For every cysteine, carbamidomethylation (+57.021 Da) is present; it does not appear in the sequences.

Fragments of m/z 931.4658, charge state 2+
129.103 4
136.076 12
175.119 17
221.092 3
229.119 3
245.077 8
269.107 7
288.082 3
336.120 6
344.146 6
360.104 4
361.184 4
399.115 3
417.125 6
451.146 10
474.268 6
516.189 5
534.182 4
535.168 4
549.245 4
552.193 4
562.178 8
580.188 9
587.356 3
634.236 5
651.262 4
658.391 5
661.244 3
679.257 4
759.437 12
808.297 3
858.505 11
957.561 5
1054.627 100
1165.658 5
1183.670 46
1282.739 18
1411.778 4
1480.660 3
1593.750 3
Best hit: YGDDEVEPVVTAIIADR (secure)
Mods: none
Formula: C81H128N20O30
Monoisotopic mass: 1860.9105 Da
Precursor neutral mass: 1860.917 Da
Residues the ladder does not order: Y1-G2, P8-V9, A15-D16
Assigned peaks:
129.103 4 ?
136.076 12 immonium Y
175.119 17 y_1
221.092 3 b_2
229.119 3 internal EV
245.077 8 internal DE
269.107 7 ?
288.082 3 internal GDD
336.120 6 b_3
344.146 6 internal DEV
360.104 4 internal DDE
361.184 4 y_3
399.115 3 ?
417.125 6 internal GDDE
451.146 10 b_4
474.268 6 y_4
516.189 5 ?
534.182 4 ?
535.168 4 ?
549.245 4 ?
552.193 4 a_5
562.178 8 b_5-H2O
580.188 9 b_5
587.356 3 y_5
634.236 5 ?
651.262 4 a_6
658.391 5 y_6
661.244 3 b_6-H2O
679.257 4 b_6
759.437 12 y_7
808.297 3 b_7
858.505 11 y_8
957.561 5 ?
1054.627 100 y_10
1165.658 5 y_11-H2O
1183.670 46 y_11
1282.739 18 y_12
1411.778 4 y_13
1480.660 3 ?
1593.750 3 ?

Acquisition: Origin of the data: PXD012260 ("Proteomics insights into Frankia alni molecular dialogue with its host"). The sample was obtained from Frankia alni ACN14a. Proteins were subjected to digestion with trypsin. MS/MS acquired on Q Exactive.